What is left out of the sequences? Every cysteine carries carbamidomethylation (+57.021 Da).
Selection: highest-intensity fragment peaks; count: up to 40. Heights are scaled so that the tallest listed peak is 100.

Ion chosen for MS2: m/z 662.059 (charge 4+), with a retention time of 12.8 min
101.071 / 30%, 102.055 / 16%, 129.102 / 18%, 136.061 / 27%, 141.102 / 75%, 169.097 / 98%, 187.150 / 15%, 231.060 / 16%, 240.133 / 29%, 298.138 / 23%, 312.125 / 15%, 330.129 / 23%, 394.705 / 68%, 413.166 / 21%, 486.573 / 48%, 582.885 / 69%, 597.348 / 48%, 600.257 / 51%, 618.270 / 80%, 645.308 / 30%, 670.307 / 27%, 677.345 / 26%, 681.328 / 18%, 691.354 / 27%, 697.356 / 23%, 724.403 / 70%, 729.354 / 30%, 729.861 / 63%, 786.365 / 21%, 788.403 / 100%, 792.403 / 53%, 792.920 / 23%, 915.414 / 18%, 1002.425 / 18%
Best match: KSEDGTPAEDGTPAATGGSQPPSM[+15.9949]GRK, probability 0.90
PTMs: oxidation on M24 | Chemical formula: C106H173N33O44S | Calculated mass: 2644.2035 Da | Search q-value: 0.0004 | Protein match: Myb-binding protein 1A (MYBBP1A, Q9BQG0) | Organism: Homo sapiens | Measured neutral mass: 2644.207 Da | Order not fixed by the main ion series: K1-T6, P7-A8, D10-T12, P13-A14, A15-Q20, P22-K27
What each peak is: [(788.403, "y7"), (618.270, "b6"), (724.403, "y7-CH4SO"), (394.705, "y7++"), (600.257, "b6-H2O"), (486.573, "y15+++"), (645.308, "y13++"), (729.354, "y15++"), (101.071, "Imm-Q"), (240.133, "int. PAA"), (691.354, "y6"), (697.356, "y15-CH4SO++"), (298.138, "int. PAE"), (786.365, "b8"), (413.166, "int. PAED"), (915.414, "b9"), (129.102, "y1-H2O"), (102.055, "Imm-E")]

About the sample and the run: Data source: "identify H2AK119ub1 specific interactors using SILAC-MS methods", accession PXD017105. Source species: Homo sapiens. Sample details: strain: HEK293T; material: nuclear extract pull-down; extract: mononucleosome pull-down, in-gel digest; bait: H2AK119ub1 mononucleosome and unmodified H2A mononucleosome mixed. Protein cleavage by trypsin. Setup: Q Exactive, HCD.